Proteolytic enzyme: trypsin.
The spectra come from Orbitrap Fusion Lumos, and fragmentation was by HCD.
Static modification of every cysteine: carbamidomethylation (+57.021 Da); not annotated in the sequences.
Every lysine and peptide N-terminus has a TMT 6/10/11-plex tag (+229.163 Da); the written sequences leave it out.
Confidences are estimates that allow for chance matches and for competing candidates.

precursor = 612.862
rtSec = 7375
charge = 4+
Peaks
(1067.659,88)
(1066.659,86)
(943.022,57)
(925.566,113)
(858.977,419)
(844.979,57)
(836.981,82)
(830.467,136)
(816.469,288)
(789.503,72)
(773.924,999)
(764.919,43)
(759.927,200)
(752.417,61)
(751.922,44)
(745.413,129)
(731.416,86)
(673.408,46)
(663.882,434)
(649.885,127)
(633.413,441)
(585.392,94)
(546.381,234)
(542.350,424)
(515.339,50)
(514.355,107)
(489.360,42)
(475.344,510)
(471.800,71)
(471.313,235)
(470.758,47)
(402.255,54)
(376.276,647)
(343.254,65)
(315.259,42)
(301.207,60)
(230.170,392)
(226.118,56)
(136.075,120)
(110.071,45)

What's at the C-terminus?
Lysine (K)

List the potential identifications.
1) ATLTGLRPGTEYGIGVSAVK	99%

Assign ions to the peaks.
136.075 -> immonium Y, 230.170 -> cleaved tag, 301.207 -> b1, 376.276 -> y1, 402.255 -> b2, 471.800 -> b7(2+), 475.344 -> y2, 515.339 -> b3, 546.381 -> y3, 633.413 -> y4, 663.882 -> b11(2+), 673.408 -> b5, 745.413 -> b12(2+), 764.919 -> b13-H2O(2+), 773.924 -> b13(2+), 789.503 -> y6, 830.467 -> b14(2+), 858.977 -> b15(2+), 925.566 -> b7-NH3, 943.022 -> b17-H2O(2+)

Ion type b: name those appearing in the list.
b1, b2, b3, b5, b7, b11, b12, b13, b14 and b15.